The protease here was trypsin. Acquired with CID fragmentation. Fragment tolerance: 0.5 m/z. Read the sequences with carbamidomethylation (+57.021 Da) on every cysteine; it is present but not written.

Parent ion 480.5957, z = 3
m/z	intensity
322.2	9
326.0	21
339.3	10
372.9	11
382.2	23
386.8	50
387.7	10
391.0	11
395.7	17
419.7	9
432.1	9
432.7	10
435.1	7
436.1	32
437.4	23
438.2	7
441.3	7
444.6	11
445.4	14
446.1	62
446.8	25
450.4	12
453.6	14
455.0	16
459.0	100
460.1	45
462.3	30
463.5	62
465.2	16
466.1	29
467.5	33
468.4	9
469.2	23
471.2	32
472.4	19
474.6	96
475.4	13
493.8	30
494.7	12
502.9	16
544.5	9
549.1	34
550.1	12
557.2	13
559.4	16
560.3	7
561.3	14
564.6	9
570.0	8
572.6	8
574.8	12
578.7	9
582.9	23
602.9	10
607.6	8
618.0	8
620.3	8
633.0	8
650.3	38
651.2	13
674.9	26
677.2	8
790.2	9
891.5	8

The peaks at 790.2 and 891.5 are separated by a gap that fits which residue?
Measured gap 101.3 versus residue mass 101.0: a match to threonine (T).

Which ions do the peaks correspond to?
322.2 -> y(2); 436.1 -> y(3); 549.1 -> y(4); 650.3 -> y(5); 382.2 -> y(6) 2+; 432.7 -> y(7) 2+; 677.2 -> b(6); 339.3 -> b(6) 2+; 790.2 -> b(7); 395.7 -> b(7) 2+; 891.5 -> b(8); 446.1 -> b(8) 2+; 502.9 -> b(9) 2+; 386.8 -> b(7)-H2O 2+; 493.8 -> b(9)-H2O 2+; 474.6 -> prec-H2O 3+; 550.1 -> y(4) 13C; 651.2 -> y(5) 13C

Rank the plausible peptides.
RGQSFTITLNFR
ID confidence: 0.99

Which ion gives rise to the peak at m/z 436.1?
The peak at m/z 436.1 is y(3): the last 3 residues (NFR), charge 1+.

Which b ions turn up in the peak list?
b6, b7, b8 and b9.

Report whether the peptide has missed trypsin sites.
1, located after R1.